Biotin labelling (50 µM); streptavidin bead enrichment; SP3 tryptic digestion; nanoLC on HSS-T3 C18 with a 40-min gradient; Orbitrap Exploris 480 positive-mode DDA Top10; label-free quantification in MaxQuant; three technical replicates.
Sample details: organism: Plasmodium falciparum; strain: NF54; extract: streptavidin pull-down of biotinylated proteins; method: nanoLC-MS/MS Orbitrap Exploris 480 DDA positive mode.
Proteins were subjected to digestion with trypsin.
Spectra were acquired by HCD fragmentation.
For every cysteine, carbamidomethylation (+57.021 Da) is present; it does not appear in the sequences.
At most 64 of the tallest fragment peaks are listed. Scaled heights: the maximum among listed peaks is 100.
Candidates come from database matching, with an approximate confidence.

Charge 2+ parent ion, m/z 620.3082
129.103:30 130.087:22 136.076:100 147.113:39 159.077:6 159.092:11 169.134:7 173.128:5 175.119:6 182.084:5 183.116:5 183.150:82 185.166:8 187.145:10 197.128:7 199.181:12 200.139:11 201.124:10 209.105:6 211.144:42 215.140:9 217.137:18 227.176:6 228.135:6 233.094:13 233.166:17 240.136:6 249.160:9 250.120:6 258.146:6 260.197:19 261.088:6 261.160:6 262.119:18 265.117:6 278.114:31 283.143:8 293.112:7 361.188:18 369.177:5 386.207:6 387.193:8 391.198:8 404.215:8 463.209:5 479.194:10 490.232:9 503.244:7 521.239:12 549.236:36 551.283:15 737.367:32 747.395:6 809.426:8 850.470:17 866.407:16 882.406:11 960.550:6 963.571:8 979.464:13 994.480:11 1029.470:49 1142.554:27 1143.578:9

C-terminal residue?
The residue is lysine (K).

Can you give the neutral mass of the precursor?
Using (m/z − 1.00728) × 2, the mass is 1238.602 Da.

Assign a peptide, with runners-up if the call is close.
PLYEWFQEK (near certain)

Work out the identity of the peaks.
136.08 imm. Y | 183.15 a(2) | 1029.47 y(7) | 211.14 b(2) | 147.11 y(1) | 737.37 y(5) | 129.10 y(1)-H2O | 1142.55 y(8) | 130.09 y(1)-NH3 | 866.41 y(6) | 551.28 y(4) | 159.09 imm. W | 479.19 internal YEW | 404.22 y(3) | 293.11 internal YE | 258.15 y(2)-H2O | 386.21 y(3)-H2O | 265.12 internal YE-CO

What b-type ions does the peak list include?
b2.

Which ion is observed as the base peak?
The signal at m/z 136.076 is annotated imm. Y: the immonium ion of tyrosine.

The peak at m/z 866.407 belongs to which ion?
You are looking at y(6) at m/z 866.407, which corresponds to the last 6 residues (EWFQEK), charge 1+.

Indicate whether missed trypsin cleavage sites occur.
Zero missed sites.